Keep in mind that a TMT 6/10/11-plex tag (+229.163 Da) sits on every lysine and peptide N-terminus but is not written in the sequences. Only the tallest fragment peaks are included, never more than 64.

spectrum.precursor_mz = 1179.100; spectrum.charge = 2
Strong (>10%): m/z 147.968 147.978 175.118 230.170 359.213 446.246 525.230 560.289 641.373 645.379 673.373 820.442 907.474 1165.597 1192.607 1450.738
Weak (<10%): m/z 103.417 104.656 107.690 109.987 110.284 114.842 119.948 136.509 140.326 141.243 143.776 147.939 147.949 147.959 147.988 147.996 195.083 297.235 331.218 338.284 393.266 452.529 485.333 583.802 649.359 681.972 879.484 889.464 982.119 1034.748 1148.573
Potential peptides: {"ESGGLFSPSTPPSQDGPLAQR": "fairly high"}
Theoretical neutral mass: 2356.1862 Da | Intensity explained: 71% | Bonds covered: 9 of 20 | Measured neutral mass: 2356.185 Da | Residues the ladder does not order: P8-T10, P11-D15, G16-Q20
Matched peaks: {"y1": 175.118, "y6": 641.373, "y11": 1165.597, "y14": 1450.738, "b1": 359.213, "b2": 446.246, "b4": 560.289, "b5": 673.373, "b6": 820.442, "b7": 907.474, "b10": 1192.607, "y11-NH3": 1148.573, "b7-H2O": 889.464, "a1": 331.218, "a5": 645.379, "a7": 879.484, "internal PPSQD": 525.230, "tag ion": 230.170}

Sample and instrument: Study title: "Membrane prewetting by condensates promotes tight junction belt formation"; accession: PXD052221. The material is from Canis lupus familiaris. Conditions of this sample: strain: MDCK-II. enzyme=trypsin. Acquisition instrument: Orbitrap Fusion Lumos.